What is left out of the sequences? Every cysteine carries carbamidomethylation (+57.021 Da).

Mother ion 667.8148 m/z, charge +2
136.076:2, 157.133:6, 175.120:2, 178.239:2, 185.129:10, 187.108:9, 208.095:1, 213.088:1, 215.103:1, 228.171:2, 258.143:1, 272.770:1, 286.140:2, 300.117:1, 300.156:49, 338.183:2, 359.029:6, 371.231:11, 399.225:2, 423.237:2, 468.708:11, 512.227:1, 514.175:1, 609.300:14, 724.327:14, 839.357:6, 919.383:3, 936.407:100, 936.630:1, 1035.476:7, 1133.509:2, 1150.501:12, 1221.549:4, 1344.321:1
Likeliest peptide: LADVPDDGETFR [very strong, 99%]
Modified residues: none; Chemical formula: C57H87N15O22; Theoretical neutral mass: 1333.6150 Da; Cleavages seen: 9 of 11; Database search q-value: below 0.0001; Neutral mass: 1333.615 Da; Stretches of unproven order: G8-E9, T10-F11
Ion assignments: 157.133 [a2], 175.120 [y1], 185.129 [b2], 187.108 [int. DV-28], 213.088 [int. PD], 215.103 [int. DV], 286.140 [int. ADV], 300.156 [b3], 371.231 [a4], 399.225 [b4], 423.237 [y3], 468.708 [y8^2], 609.300 [y5], 724.327 [y6], 839.357 [y7], 919.383 [y8-17], 936.407 [y8], 1035.476 [y9], 1150.501 [y10], 1221.549 [y11]

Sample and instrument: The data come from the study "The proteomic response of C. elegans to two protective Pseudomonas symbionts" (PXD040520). Taxonomy: Caenorhabditis elegans. About 1,500 worms per replicate were lysed with SDS/guanidinium buffer, sonicated with glass beads, reduced, alkylated and digested by SP3. Label-free DDA HCD nanoLC-MS/MS used a 2 h gradient on a 50 cm C18 column with an Orbitrap Fusion Lumos. The sample: material: whole body; genotype: wild type; treatment: Escherichia coli OP50 (control); time: 12 h post L4 (young adult); medium: peptone-free medium plates. Proteolysis: trypsin. Fragmentation by HCD; spectra measured on Orbitrap Fusion Lumos.